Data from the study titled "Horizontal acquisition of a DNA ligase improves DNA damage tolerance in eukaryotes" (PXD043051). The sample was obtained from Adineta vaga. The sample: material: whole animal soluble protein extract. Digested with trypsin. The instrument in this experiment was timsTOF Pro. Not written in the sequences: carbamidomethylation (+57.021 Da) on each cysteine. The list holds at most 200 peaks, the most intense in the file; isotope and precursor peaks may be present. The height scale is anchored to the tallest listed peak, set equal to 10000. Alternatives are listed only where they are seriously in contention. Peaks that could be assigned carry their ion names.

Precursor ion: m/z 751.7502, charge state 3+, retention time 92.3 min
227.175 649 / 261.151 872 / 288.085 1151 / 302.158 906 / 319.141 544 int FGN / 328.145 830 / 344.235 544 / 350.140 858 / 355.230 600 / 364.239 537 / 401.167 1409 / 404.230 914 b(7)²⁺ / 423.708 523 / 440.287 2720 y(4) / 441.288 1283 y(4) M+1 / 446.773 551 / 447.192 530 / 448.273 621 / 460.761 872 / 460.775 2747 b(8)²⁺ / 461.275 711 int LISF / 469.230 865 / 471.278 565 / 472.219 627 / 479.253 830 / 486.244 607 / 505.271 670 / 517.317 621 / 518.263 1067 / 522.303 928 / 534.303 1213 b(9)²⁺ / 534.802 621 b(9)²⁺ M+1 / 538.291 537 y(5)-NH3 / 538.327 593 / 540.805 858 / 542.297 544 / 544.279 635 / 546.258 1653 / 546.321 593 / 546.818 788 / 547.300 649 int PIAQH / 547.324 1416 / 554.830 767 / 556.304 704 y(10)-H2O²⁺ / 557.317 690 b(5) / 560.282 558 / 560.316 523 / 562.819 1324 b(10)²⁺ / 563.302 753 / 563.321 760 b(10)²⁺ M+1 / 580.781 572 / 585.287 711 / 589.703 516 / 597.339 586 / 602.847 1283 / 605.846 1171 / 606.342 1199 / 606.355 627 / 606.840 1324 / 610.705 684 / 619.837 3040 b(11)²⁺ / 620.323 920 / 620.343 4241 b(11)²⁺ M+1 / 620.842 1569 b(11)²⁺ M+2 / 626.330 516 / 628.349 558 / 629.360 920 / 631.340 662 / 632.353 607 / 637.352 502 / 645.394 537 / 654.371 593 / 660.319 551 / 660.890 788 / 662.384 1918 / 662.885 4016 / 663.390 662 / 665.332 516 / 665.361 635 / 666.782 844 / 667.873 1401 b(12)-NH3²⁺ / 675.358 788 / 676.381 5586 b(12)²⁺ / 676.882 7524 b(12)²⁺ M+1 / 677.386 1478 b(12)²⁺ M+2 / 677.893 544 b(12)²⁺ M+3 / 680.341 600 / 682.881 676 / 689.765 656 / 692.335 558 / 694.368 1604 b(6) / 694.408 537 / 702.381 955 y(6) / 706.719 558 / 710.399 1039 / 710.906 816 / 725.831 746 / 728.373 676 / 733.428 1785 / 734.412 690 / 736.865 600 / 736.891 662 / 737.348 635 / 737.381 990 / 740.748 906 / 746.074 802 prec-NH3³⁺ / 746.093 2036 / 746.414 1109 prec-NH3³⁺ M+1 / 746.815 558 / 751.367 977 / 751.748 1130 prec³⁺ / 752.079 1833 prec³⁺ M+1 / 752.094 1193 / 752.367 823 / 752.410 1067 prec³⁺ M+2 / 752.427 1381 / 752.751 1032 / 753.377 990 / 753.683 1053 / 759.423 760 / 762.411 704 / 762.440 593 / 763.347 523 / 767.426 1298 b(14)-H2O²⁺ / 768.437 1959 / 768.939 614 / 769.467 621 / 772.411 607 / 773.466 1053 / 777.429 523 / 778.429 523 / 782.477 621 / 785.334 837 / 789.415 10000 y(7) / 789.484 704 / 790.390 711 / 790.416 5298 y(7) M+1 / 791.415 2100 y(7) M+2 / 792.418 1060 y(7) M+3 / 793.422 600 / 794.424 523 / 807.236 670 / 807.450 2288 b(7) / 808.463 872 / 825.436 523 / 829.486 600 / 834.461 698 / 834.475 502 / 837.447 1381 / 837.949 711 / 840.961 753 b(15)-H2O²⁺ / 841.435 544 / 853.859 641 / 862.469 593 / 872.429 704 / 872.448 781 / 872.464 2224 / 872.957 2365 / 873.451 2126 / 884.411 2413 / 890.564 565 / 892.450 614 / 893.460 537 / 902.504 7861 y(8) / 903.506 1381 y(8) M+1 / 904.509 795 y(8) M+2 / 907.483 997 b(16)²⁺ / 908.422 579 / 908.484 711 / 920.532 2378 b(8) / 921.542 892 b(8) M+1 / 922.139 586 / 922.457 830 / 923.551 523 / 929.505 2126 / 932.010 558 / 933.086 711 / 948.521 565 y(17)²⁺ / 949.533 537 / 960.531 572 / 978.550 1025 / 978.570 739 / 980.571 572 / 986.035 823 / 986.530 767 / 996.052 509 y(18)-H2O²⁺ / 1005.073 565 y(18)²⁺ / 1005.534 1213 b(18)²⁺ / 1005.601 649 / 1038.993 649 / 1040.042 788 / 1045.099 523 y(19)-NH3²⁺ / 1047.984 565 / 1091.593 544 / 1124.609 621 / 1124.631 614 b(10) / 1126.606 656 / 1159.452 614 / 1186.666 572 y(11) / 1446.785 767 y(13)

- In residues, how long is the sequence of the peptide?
  20 amino acid residues.

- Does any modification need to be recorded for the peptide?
  Modifications to report: none.

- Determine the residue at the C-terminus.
  Lysine (K)

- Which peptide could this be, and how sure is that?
  FPIAQHILFGNLISFDPVPK (very strong)

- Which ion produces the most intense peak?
  m/z: 789.415 | Ion: y(7) | Description: the last 7 residues (SFDPVPK), charge 1+

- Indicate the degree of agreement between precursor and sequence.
  Calculation gives m/z 751.7525, hence an error of -3.1 ppm.